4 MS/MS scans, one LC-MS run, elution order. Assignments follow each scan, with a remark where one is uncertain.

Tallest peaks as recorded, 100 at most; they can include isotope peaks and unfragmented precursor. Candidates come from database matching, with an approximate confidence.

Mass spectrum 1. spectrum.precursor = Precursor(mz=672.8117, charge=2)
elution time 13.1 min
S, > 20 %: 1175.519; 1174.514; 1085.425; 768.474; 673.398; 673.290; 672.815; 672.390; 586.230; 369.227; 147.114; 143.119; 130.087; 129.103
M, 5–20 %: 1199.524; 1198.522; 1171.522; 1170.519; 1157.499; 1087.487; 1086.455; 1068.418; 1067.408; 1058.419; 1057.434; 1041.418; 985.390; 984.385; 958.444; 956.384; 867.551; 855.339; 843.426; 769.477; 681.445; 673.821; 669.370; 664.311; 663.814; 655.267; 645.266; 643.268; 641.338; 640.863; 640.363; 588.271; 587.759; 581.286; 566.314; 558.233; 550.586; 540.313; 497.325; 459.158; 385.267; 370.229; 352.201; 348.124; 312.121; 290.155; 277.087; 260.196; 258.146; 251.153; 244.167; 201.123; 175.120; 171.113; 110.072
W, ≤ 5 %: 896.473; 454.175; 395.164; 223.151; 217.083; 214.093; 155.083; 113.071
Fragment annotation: y1 147.11, y2 260.20, y8 958.44, y9 1087.49, y10 1174.51, y10(2+) 587.76, b2 171.11, b3 258.15, b8 855.34, b9 984.39, b10 1085.43, b11 1198.52, y1-18 129.10, y1-17 130.09, y10-17 1157.50, b10-18 1067.41, a2 143.12, a9 956.38, a10 1057.43, a11 1170.52, precursor-18(2+) 663.81, precursor-17(2+) 664.31, precursor(2+) 672.82, b9 isotope 985.39, b10-18 isotope 1068.42, a11 isotope 1171.52, y10 isotope 1175.52, b11 isotope 1199.52
Plausible peptides:
1) GLSEDTTEETLK plus a sodium ion in place of a proton (+21.982 Da), site not determined (0.90)
Observed mass: 1343.609 Da

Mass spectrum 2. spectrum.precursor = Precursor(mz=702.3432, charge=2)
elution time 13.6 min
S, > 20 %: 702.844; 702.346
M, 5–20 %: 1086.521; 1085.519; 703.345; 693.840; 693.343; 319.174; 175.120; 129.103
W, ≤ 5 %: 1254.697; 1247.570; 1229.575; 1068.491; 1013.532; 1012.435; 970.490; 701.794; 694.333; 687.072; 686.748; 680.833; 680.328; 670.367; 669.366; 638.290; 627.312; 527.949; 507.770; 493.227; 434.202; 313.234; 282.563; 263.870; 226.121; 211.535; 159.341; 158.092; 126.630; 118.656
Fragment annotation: y1 175.12, y3 319.17, y4 434.20, b5 627.31, b8 970.49, b9 1085.52, b11 1229.58, y1-17 158.09, b9-17 1068.49, precursor-18(2+) 693.34, precursor(2+) 702.35, precursor-18(2+) isotope 693.84, precursor(2+) isotope 702.84, precursor(2+) 2nd isotope 703.35, b9 isotope 1086.52
Plausible peptides:
1) KFVTETLEDGSR with a sodium ion in place of a proton (+21.982 Da); the site is not settled (0.40)
2) something else (0.60)
Observed mass: 1402.672 Da

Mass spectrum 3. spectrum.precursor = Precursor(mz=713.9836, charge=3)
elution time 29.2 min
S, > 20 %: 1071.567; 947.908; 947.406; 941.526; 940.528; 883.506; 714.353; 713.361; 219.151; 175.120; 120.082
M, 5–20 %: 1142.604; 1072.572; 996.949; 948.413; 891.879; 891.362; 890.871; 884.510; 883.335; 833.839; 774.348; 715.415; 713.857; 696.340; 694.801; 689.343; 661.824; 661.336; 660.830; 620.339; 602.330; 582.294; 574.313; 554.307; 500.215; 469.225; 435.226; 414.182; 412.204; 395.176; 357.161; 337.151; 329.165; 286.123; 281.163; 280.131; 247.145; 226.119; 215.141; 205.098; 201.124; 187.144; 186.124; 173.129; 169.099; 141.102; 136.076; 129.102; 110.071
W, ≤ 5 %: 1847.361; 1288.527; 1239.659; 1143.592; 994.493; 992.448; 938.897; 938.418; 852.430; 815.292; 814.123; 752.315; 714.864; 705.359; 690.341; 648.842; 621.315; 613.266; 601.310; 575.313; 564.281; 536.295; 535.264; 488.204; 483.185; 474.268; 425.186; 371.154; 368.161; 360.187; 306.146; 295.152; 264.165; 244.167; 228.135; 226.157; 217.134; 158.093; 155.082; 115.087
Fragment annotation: y1 175.12, y4 574.31, y5 689.34, y10(2+) 613.27, y11(2+) 694.80, y12(2+) 752.32, y13(2+) 833.84, y14(2+) 890.87, y15(2+) 947.41, y16(2+) 996.95, b2 247.15, b4 474.27, y1-17 158.09, y2-17 295.15, y15-18(2+) 938.42, y15-17(2+) 938.90, b8-18 994.49, a2 219.15, imm. H 110.07, imm. F 120.08, imm. Y 136.08, y4 isotope 575.31, y5 isotope 690.34, y15(2+) isotope 947.91, y15(2+) 2nd isotope 948.41
Plausible peptides:
1) FVINYDYPNSSEDYVHR plus a sodium ion in place of a proton (+21.982 Da), site not determined (0.90)
Observed mass: 2138.929 Da

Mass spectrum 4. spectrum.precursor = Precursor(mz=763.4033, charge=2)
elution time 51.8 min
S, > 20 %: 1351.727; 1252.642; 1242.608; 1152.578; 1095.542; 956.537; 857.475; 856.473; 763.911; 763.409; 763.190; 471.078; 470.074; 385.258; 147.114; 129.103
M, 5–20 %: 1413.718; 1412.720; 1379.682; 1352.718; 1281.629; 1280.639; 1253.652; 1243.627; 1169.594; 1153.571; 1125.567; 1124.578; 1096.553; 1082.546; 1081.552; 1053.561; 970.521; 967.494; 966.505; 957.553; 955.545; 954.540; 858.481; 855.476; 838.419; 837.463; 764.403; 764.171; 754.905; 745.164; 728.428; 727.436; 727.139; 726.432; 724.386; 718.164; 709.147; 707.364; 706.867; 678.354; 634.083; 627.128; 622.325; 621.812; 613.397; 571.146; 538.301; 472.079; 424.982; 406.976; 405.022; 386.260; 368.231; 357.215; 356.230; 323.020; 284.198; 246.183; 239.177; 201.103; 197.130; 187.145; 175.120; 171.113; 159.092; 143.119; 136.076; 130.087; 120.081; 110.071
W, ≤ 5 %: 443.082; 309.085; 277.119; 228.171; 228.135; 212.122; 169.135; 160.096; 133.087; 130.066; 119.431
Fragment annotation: no ion series assigned
Plausible peptides: unknown
Observed mass: 1524.792 Da

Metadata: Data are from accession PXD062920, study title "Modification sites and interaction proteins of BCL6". Material from Homo sapiens was analysed. Experimental condition: material: BCL6 immunocomplex gel band; extract: BCL6 immunoprecipitation, in-gel trypsin digest; treatment: bait: BCL6. Proteins were proteolysed with trypsin. Peptides were fragmented with HCD and the spectra were recorded on Orbitrap Fusion Lumos.